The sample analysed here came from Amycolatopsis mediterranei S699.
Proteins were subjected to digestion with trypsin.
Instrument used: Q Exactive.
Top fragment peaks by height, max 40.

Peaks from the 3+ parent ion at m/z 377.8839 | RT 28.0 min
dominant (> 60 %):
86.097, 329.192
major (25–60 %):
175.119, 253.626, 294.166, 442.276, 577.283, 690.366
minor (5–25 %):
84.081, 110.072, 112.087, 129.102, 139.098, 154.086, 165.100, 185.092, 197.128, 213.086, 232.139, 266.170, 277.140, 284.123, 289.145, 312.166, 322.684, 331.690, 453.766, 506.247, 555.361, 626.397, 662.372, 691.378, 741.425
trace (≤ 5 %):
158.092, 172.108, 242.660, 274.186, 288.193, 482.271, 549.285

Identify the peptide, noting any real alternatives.
RHPDAILPGR 99%

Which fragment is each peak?
86.097	L/I immonium
110.072	H immonium
112.087	R-NH3 immonium
158.092	y1-NH3
165.100	y3++
175.119	y1
185.092	internal PD-CO
213.086	internal PD
232.139	y2
253.626	b4++
266.170	a2
277.140	b2-NH3
284.123	internal PDA
289.145	b5++
294.166	b2
312.166	y3-NH3
329.192	y3
442.276	y4
506.247	b4
549.285	a5
555.361	y5
577.283	b5
626.397	y6
662.372	a6
690.366	b6
741.425	y7

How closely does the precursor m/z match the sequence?
The m/z calculates to 377.8842, so the error is -0.9 ppm.

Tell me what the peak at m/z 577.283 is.
m/z 577.283: b5, the first 5 residues (RHPDA), charge 1+.

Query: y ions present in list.
y1, y2, y3, y4, y5, y6 and y7.